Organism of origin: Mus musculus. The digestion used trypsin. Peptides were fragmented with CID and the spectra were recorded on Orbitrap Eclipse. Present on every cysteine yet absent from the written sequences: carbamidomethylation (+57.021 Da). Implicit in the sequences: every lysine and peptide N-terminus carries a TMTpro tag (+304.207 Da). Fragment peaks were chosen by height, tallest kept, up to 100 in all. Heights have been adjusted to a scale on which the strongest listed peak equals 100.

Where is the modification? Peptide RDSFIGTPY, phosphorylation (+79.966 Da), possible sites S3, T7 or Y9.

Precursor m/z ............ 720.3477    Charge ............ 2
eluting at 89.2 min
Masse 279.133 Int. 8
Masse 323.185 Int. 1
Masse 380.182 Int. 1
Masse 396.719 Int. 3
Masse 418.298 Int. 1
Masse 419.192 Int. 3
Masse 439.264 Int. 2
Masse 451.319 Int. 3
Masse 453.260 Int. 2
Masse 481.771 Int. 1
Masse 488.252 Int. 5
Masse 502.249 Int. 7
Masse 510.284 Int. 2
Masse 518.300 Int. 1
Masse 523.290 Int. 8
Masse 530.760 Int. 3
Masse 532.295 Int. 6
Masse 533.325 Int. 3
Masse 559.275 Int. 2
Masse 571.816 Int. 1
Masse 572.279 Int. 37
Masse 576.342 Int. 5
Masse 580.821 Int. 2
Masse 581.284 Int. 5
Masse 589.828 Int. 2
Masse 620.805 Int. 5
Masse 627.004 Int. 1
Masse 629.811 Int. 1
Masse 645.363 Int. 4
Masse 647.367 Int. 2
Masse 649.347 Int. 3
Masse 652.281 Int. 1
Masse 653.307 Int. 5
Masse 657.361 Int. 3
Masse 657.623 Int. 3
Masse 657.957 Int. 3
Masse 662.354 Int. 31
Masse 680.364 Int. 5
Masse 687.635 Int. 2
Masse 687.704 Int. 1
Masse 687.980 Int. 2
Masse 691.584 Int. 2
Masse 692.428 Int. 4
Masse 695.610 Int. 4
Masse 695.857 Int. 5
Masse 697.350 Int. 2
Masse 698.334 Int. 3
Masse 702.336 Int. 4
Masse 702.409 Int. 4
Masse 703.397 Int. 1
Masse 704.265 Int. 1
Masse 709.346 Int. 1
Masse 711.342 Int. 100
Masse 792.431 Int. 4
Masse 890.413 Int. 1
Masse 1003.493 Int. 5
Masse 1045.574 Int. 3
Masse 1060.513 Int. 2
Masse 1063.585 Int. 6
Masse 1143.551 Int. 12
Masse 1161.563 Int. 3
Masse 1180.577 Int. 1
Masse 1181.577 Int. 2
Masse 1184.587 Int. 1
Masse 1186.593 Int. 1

So it is S3: RDS[Phospho]FIGTPY. Modification at S3 explains b5++ at 502.249, b6++ at 530.760 and b5+ at 1003.493; modification at T7 does not. y2+ at 279.133, b5++ at 502.249 and b5+ at 1003.493 can be matched with the modification on S3, but not with it on Y9.

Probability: 0.99
Peak identities: 279.133: y2+, 380.182: y3+, 396.719: b4-H3PO4++, 419.192: y4-H2O+, 453.260: b5-H3PO4++, 481.771: b6-H3PO4++, 502.249: b5++, 530.760: b6++, 532.295: b7-H3PO4++, 572.279: b7-H2O++, 576.342: b2+, 580.821: b8-H3PO4++, 581.284: b7++, 620.805: b8-H2O++, 629.811: b8++, 645.363: b3-H3PO4+, 697.350: y6+, 711.342: prec-H2O++, 792.431: b4-H3PO4+, 890.413: b4+, 1003.493: b5+, 1060.513: b6+, 1063.585: b7-H3PO4+, 1143.551: b7-H2O+, 1161.563: b7+